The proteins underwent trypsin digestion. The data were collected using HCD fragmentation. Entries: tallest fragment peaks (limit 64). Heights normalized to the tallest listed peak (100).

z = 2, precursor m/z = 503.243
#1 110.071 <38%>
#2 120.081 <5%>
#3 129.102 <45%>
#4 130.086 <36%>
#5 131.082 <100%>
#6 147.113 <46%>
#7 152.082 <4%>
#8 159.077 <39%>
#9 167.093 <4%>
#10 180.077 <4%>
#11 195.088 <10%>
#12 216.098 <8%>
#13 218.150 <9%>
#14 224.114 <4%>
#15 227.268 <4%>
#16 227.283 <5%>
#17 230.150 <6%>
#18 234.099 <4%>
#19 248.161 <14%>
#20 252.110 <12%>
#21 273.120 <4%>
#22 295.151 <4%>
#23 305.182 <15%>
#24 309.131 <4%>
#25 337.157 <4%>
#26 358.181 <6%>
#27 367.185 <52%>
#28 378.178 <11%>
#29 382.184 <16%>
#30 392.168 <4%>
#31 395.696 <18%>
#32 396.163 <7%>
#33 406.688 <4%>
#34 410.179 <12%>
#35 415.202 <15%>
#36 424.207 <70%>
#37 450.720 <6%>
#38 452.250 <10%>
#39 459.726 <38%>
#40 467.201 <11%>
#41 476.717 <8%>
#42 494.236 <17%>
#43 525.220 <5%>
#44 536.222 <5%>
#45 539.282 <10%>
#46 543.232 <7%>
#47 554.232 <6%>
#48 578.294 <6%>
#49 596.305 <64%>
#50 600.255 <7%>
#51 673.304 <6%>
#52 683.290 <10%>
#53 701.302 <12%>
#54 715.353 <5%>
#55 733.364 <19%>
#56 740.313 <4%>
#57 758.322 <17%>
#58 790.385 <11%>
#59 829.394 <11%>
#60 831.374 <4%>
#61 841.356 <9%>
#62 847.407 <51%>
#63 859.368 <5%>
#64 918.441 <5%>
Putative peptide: SAGGHGSFGTK
Confidence in the match: 0.99
Other candidates: none
Theoretical neutral mass: 1004.4676 Da
Explained intensity: 91%
Measured neutral mass: 1004.471 Da
Peptide ends: one end was not made by the enzyme
Residues whose order the peaks leave open: none
Peak annotations:
a2: 131.082
y9^2: 424.207
y6: 596.305
y7^2: 367.185
y9: 847.407
y1: 147.113
y1-18: 129.102
b2: 159.077
imm H: 110.071
y10^2: 459.726
y1-17: 130.086
y7: 733.364
y8^2: 395.696
prec-18^2: 494.236
b9: 758.322
a5: 382.184
y9-18^2: 415.202
y3: 305.182
y2: 248.161
b5: 410.179
b8: 701.302
int(GGH): 252.110
y9-18: 829.394
y8: 790.385
b6: 467.201
y5: 539.282
y4: 452.250
b8-18: 683.290
int(GH): 195.088
b10-18: 841.356
b3: 216.098
a8: 673.304
y6-18: 578.294
y2-18: 230.150
y7-18^2: 358.181
y10-18^2: 450.720
b7: 554.232
imm F: 120.081
b7-18: 536.222
b10: 859.368
y10: 918.441
y7-18: 715.353
int(GH-28): 167.093
int(GGHG): 309.131
b9-18: 740.313
a10: 831.374
b5-18: 392.168
b4: 273.120